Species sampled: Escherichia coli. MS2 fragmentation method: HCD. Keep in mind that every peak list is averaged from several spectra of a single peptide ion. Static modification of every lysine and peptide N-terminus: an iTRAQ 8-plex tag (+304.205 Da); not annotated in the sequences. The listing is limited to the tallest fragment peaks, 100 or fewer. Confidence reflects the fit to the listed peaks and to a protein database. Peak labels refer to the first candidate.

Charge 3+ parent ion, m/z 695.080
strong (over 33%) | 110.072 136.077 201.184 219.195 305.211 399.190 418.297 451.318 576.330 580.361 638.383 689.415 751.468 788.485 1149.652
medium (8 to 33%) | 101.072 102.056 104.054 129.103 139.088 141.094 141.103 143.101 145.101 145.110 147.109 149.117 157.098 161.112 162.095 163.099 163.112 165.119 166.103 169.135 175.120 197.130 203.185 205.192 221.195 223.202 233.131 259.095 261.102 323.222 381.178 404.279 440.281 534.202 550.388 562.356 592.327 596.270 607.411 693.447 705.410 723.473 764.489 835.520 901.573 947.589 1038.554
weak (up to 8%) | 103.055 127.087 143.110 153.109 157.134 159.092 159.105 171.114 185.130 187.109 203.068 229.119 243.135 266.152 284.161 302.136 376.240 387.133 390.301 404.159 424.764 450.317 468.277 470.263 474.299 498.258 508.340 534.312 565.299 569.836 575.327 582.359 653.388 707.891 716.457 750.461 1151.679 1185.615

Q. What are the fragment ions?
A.
ion	m/z
imm. E	102.056
imm. Y	136.077
internal PVS-H2O	266.152
internal PVS	284.161
internal VSD	302.136
tag ion	305.211
a1	390.301
internal PVSD	399.190
b1	418.297
y1	451.318
internal PVSDV	498.258
y2-H2O	562.356
y2	580.361
b3	638.383
y3	693.447
a4	723.473
b4	751.468
y4	764.489
y5	835.520
b6	947.589
b8	1149.652

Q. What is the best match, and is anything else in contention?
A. {"IYGIPVSDVAALEK": "very high"}

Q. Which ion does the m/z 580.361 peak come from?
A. That's y2 at m/z 580.361, in other words the last 2 residues (EK), charge 1+.

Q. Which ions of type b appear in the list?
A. b1, b3, b4, b6 and b8.

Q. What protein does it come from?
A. Probable protein kinase UbiB (ubiB, P0A6A0), residues 246 to 259.

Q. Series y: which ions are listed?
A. y1, y2, y3, y4 and y5.